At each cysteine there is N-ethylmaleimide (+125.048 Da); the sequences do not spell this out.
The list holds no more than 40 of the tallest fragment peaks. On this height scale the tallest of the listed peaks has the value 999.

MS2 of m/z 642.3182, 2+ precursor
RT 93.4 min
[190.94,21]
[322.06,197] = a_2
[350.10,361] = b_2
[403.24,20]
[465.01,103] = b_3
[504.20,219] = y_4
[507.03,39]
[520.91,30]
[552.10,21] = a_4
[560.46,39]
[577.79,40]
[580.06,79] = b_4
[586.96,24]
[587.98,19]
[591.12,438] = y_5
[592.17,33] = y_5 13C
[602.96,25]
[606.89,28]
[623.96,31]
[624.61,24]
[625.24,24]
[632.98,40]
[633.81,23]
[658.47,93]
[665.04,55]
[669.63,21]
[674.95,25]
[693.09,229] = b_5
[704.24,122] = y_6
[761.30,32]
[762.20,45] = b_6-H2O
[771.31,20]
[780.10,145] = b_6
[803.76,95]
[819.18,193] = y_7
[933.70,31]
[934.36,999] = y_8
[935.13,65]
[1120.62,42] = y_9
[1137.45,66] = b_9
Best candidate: YWDDISPFLK (secure)
Modifications: none
Formula: C63H86N12O17
Calculated mass: 1282.6234 Da
Mass error: -1.2 ppm
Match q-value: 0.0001
Measured neutral mass: 1282.622 Da
Residues the ladder does not order: P7-L9

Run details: The sample was digested using trypsin. These are CID spectra acquired on Orbitrap Fusion Lumos. Fragments were measured at unit resolution, so match them within 0.5 m/z.